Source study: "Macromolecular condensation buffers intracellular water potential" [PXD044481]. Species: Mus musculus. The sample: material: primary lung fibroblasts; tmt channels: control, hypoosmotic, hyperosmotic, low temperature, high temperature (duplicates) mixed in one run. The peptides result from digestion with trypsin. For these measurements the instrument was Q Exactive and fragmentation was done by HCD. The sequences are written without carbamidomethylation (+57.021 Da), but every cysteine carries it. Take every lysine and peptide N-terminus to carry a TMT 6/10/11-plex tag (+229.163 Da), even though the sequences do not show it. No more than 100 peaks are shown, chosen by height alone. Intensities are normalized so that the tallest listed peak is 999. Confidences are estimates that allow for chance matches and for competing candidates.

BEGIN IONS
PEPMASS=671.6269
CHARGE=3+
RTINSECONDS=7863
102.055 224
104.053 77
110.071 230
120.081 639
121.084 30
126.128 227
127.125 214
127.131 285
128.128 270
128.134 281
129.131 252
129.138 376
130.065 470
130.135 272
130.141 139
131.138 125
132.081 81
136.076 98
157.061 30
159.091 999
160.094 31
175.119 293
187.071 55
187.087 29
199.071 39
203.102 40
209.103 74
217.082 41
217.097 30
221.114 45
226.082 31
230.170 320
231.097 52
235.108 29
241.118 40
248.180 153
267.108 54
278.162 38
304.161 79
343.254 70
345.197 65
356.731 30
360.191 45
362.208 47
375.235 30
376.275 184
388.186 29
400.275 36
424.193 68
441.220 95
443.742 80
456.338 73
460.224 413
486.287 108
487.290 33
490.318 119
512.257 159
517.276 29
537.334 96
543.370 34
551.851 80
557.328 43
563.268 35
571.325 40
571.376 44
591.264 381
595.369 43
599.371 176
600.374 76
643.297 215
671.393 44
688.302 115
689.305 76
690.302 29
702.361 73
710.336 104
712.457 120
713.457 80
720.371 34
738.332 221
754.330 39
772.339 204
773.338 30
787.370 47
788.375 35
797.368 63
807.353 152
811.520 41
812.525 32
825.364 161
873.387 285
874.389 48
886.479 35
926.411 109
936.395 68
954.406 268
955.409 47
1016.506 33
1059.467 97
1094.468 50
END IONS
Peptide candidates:
- DDMFSEWTEMAHER (99%)
Mods: only the fixed ones | Elemental formula: C83[13C]4H126N21[15N]O29S2 | Error: -0.9 ppm | Intensity explained: 73% | Cleavages seen: 13 of 13 | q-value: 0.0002 | Protein: Protein wntless homolog (Wls, Q6DID7) | Protein positions: 142-155 | Taxon: Mus musculus | Precursor neutral mass: 2011.859 Da | Residues whose order the peaks leave open: none
Labelled peaks: imm. E (102.055), imm. M (104.053), imm. H (110.071), imm. F (120.081), imm. F 13C (121.084), reporter ion (126.128), reporter ion (127.125), reporter ion (127.131), reporter ion (128.128), reporter ion (128.134), reporter ion (129.131), reporter ion (129.138), reporter ion (130.135), reporter ion (130.141), reporter ion (131.138), imm. W (159.091), imm. W 13C (160.094), y_1 (175.119), SE-H2O internal (199.071), TE-CO internal (203.102), AH internal (209.103), SE internal (217.082), FS-H2O internal (217.097), y_3^2 (221.114), cleaved tag (230.170), TE internal (231.097), FS internal (235.108), HE internal (267.108), y_2 (304.161), b_1 (345.197), y_3-NH3 (424.193), y_3 (441.220), b_2 (460.224), y_4 (512.257), a_3 (563.268), b_3 (591.264), y_5 (643.297), a_4 (710.336), b_4 (738.332), y_6-H2O (754.330), y_6 (772.339), y_6 13C (773.338), a_5 (797.368), b_5-H2O (807.353), b_5 (825.364), y_7 (873.387), y_7 13C (874.389), a_6 (926.411), b_6-H2O (936.395), b_6 (954.406), b_6 13C (955.409), y_8 (1059.467)